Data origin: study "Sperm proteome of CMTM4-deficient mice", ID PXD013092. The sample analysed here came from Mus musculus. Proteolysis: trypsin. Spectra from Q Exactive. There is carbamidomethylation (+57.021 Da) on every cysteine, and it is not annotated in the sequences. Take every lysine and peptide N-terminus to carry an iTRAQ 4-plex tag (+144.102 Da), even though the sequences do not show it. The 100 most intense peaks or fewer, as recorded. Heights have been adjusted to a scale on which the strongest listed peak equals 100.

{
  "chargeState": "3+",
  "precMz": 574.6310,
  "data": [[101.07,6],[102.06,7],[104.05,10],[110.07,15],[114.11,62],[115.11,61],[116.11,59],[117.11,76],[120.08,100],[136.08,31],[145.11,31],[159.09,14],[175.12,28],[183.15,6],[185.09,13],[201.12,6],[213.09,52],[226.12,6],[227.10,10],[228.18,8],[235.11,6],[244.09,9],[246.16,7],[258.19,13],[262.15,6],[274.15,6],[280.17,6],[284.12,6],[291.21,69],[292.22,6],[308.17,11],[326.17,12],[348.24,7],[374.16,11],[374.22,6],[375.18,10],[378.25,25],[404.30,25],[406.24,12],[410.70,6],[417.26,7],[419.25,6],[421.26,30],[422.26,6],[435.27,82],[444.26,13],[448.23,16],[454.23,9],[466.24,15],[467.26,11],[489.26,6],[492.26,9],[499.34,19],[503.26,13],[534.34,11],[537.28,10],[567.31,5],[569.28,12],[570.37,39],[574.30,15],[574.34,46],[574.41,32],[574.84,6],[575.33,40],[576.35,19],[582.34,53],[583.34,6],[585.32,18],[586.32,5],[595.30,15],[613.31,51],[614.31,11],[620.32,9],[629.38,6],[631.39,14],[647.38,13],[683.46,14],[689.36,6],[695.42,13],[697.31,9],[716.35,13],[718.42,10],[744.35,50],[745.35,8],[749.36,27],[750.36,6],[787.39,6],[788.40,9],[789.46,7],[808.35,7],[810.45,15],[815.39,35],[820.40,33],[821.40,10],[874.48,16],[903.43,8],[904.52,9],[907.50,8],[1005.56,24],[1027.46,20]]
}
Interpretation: YGTFMAPDLFGSK (high)
Modifications: only the fixed ones
Calculated monoisotopic mass: 1720.8738 Da
Mass error: -1.5 ppm
Matched intensity: 57%
Bond coverage: 11 of 12
Taxon: Mus musculus
Neutral mass: 1720.871 Da
Peak labels: 104.05 [imm. M], 114.11 [reporter ion], 115.11 [reporter ion], 116.11 [reporter ion], 117.11 [reporter ion], 120.08 [imm. F], 136.08 [imm. Y], 145.11 [tag ion], 185.09 [int(PD-CO)], 213.09 [int(PD)], 284.12 [int(APD)], 291.21 [y1], 292.22 [y1 M+1], 308.17 [b1], 326.17 [int(PDL)], 378.25 [y2], 417.26 [y3-H2O], 435.27 [y3], 448.23 [b3-H2O], 466.24 [b3], 582.34 [y4], 583.34 [y4 M+1], 585.32 [a4], 586.32 [a4 M+1], 595.30 [b4-H2O], 613.31 [b4], 614.31 [b4 M+1], 620.32 [y10-NH3 2+], 695.42 [y5], 716.35 [a5], 744.35 [b5], 745.35 [b5 M+1], 787.39 [a6], 810.45 [y6], 815.39 [b6], 907.50 [y7], 1027.46 [b8]